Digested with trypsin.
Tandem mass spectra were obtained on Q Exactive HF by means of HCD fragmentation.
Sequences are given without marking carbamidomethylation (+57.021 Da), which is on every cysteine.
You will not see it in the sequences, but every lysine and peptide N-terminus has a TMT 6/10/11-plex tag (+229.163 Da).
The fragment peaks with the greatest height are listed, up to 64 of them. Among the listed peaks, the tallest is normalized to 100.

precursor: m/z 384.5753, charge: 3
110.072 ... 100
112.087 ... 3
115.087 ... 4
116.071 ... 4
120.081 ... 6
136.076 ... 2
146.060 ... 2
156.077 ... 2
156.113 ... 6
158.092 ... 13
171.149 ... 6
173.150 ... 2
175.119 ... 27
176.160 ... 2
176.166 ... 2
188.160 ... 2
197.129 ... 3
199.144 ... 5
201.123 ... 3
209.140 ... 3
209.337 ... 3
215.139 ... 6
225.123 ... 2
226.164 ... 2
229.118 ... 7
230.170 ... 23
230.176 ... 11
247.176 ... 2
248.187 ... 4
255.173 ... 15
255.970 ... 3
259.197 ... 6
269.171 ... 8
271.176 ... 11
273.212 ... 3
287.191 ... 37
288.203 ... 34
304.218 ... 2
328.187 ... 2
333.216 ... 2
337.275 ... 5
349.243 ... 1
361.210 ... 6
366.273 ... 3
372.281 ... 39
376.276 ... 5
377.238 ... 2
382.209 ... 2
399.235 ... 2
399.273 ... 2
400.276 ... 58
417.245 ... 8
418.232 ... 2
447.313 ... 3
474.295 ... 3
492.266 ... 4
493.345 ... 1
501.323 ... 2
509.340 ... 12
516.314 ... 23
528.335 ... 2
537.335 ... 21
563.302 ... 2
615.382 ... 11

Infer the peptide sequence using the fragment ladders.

Precursor m/z 384.5753 at 3+ works out to 1150.704 Da neutral mass.

With water plus a proton (19.018) as the starting point, the y ladder from the C-terminus reads:
y1 175.119: +156.101 = R
y2 288.203: +113.084 = L/I
y3 417.245: +129.042 = E
y4 516.314: +99.069 = V
y5 615.382: +99.068 = V
Between the last y ion and the whole peptide (MH+): 536.33 = a gap (residues unknown)

b ladder as read from the N-terminus, with a proton (1.007) as the base:
b1 287.191: +286.184 = G with the terminal +229.16
b2 400.276: +113.085 = L/I
b3 537.335: +137.059 = H

The peptide matched here is GLHVVEIR; its mass is calculated as 1150.703 Da. The masses do not tell L from I, so that choice is not read from the ladders.

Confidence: 0.99
Ions assigned: 110.07 Imm-H, 112.09 Imm-R-NH3, 158.09 y1-NH3+, 171.15 internal VV-CO, 175.12 y1+, 199.14 internal VV, 201.12 internal VE-CO, 229.12 internal VE, 230.17 cleaved tag, 259.20 a1+, 269.17 b3++, 271.18 y2-NH3+, 287.19 b1+, 288.20 y2+, 328.19 internal VVE, 372.28 a2+, 399.24 y3-H2O+, 400.28 b2+, 417.25 y3+, 509.34 a3+, 516.31 y4+, 537.34 b3+, 615.38 y5+